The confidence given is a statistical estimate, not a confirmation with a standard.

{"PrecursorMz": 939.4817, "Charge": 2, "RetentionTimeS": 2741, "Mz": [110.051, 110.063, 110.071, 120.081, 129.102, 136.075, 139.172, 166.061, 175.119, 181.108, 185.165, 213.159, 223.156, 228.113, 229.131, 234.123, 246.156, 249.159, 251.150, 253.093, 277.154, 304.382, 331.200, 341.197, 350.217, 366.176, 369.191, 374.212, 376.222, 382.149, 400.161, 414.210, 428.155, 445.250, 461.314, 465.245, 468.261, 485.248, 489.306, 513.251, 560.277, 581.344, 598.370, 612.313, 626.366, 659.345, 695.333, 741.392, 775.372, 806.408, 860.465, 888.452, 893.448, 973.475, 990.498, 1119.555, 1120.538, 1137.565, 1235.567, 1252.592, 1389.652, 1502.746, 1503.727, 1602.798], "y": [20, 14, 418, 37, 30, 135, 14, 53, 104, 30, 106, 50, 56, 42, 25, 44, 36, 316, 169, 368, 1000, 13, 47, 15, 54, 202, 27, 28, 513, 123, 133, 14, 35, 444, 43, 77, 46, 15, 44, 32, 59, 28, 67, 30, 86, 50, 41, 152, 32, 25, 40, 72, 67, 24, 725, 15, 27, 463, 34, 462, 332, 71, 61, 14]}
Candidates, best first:
#1 YLVIHDFPSFVDAQAR 99%
Chemical formula: C88H128N22O24; Protein match: Alpha-1,4 glucan phosphorylase (PCOR1329_LOCUS20764, A0ABN9RHF7); Residues the ladder does not order: Y1-L2
Marked peaks: [(277.154, "b2"), (990.498, "y9"), (376.222, "b3"), (1137.565, "y10"), (1252.592, "y11"), (445.250, "y4"), (110.071, "Imm-H"), (253.093, "HD internal"), (1389.652, "y12"), (249.159, "a2"), (366.176, "IHD internal"), (251.150, "IH internal"), (741.392, "b6"), (136.075, "Imm-Y"), (400.161, "HDF internal"), (185.165, "LV-CO internal"), (175.119, "y1"), (626.366, "b5"), (465.245, "VIHD internal"), (888.452, "b7"), (1502.746, "y13"), (893.448, "y8"), (598.370, "a5"), (560.277, "y5"), (223.156, "IH-CO internal"), (350.217, "VIH internal"), (213.159, "LV internal"), (659.345, "y6"), (489.306, "b4"), (461.314, "a4"), (695.333, "y12++"), (860.465, "a7"), (120.081, "Imm-F"), (246.156, "y2"), (1235.567, "y11-NH3"), (374.212, "y3"), (1120.538, "y10-NH3"), (229.131, "y2-NH3"), (806.408, "y7"), (973.475, "y9-NH3"), (1119.555, "y10-H2O")]

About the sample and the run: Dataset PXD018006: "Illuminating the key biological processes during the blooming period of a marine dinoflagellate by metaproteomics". Material from Prorocentrum donghaiense was analysed. The peptides result from digestion with trypsin. For these measurements the instrument was Q Exactive HF and fragmentation was done by HCD.